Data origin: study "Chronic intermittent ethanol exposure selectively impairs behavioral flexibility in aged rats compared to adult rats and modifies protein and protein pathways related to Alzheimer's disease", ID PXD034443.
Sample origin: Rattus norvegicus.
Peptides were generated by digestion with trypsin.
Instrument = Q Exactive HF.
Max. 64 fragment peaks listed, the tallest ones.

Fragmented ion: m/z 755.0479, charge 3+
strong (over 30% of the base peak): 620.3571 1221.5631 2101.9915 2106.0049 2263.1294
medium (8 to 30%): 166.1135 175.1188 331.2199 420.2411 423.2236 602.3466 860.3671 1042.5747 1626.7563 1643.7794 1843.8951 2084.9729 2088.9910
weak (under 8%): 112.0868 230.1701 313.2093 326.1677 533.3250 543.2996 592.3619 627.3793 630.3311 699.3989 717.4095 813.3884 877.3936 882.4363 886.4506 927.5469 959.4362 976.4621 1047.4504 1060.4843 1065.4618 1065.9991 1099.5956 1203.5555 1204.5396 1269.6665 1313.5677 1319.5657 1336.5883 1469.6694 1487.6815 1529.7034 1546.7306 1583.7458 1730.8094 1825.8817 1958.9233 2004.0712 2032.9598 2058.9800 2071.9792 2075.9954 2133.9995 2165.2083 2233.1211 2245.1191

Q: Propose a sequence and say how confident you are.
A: [TMTpro]-DLSPPLN[Deamidated]GSTVSC[Carbamidomethyl]SPDRR
Estimated probability: 0.99

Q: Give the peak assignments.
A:
- precursor, 2263.1294
- y11, 1221.5631
- b3, 620.3571
- y17, 1843.8951
- y15, 1643.7794
- y15-NH3, 1626.7563
- y2²⁺, 166.1135
- y2, 331.2199
- b3-H2O, 602.3466
- y1, 175.1188
- PPLN[Deamidated] internal, 423.2236
- b7, 1042.5747
- y7-NH3, 860.3671
- b1, 420.2411
- b2, 533.3250
- y11-NH3, 1204.5396
- y16, 1730.8094
- y11-H2O, 1203.5555
- y14-NH3, 1529.7034
- y12-NH3, 1319.5657
- y14, 1546.7306
- y7, 877.3936
- y17-H2O, 1825.8817
- b8, 1099.5956
- y12, 1336.5883
- b4, 717.4095
- b17-NH3, 2071.9792
- b4-H2O, 699.3989
- y8-NH3, 959.4362
- y2-H2O, 313.2093
- y15-H2O²⁺, 813.3884
- a3, 592.3619
- b6, 927.5469
- y9-NH3, 1060.4843
- y8, 976.4621
- y4, 543.2996
- immonium R-NH3, 112.0868
- b10-H2O, 1269.6665
- y5, 630.3311

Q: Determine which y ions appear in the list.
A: y1, y2, y4, y5, y7, y8, y11, y12, y14, y15, y16 and y17.